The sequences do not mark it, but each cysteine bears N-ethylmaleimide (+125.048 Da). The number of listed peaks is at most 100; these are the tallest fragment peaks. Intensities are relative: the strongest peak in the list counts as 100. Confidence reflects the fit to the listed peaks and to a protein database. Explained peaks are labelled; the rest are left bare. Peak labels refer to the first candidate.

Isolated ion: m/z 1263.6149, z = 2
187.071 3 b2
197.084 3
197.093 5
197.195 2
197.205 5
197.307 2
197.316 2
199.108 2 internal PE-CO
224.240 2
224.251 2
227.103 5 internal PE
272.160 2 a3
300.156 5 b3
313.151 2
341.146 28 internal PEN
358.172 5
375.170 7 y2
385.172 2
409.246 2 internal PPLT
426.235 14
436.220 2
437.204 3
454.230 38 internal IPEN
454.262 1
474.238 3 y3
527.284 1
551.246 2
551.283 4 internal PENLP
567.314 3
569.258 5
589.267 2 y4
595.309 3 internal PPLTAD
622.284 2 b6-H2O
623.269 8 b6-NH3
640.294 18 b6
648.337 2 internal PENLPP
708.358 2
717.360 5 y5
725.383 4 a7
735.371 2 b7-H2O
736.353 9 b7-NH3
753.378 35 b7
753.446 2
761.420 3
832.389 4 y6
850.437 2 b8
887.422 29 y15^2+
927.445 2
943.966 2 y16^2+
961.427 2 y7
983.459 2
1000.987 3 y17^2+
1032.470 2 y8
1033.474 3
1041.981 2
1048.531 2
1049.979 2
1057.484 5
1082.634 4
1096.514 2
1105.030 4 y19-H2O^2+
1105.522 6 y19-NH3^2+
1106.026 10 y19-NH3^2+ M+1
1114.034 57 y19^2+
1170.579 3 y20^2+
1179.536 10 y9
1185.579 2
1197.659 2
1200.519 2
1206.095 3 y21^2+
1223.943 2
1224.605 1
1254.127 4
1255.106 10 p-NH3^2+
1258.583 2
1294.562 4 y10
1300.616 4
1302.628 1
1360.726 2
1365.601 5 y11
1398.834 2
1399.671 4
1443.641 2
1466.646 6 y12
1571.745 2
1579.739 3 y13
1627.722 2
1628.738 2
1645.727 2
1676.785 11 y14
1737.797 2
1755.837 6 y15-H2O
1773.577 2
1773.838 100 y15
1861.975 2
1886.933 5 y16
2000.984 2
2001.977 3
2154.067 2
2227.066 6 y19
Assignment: DAIPENLPPLTADFAEDKDVCK
Confidence: near certain, 99%
PTMs: only the fixed ones; Molecular formula: C111H172N26O39S; Explained intensity: 77%; Bonds covered: 19 of 21; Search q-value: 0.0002; From protein: Albumin (ALB, P02769); Protein positions: 319-340; Protein's organism: Bos taurus; Residues whose order the peaks leave open: P4-E5, C21-K22

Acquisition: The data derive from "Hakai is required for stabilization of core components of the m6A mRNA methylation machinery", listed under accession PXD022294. Organism(s): Drosophila melanogaster. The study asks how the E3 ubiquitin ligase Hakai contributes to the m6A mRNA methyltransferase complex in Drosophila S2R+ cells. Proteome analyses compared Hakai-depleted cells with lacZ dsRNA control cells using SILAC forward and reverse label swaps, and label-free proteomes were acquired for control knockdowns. Recorded for this sample: strain: S2R+; material: cells; silac mix: Hakai knockdown (heavy) vs lacZ control knockdown (light), forward. Peptides were generated by digestion with trypsin. Data were collected with HCD fragmentation on Q Exactive Plus.